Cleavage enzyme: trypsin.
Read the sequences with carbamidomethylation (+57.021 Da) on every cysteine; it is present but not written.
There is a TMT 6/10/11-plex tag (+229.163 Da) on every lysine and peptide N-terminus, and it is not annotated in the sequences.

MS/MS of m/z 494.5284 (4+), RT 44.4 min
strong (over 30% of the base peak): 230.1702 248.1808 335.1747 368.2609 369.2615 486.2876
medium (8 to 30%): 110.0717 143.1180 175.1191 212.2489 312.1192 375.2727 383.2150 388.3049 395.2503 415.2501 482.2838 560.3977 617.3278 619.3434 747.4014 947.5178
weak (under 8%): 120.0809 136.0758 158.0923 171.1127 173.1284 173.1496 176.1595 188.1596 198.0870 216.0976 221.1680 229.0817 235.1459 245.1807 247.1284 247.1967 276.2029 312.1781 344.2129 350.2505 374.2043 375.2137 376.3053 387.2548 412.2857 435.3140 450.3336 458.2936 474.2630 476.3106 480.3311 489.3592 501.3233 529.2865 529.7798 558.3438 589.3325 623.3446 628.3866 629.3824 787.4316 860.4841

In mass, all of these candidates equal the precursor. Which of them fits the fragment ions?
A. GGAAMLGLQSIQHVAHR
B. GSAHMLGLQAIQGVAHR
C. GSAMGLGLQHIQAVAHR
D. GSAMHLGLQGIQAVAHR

A (GGAAMLGLQSIQHVAHR).

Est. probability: 99%
Labelled peaks:
110.0717  imm. H
158.0923  y1-17
175.1191  y1
230.1702  whole tag
312.1781  y2
344.2129  b2
374.2043  y6(2+)
383.2150  y3
387.2548  a3
415.2501  b3
458.2936  a4
474.2630  y8(2+)
482.2838  y4
486.2876  b4
529.2865  y9-18(2+)
529.7798  y9-17(2+)
589.3325  a5
617.3278  b5
619.3434  y5
623.3446  y11(2+)
747.4014  y6
787.4316  b7
860.4841  y7
947.5178  y8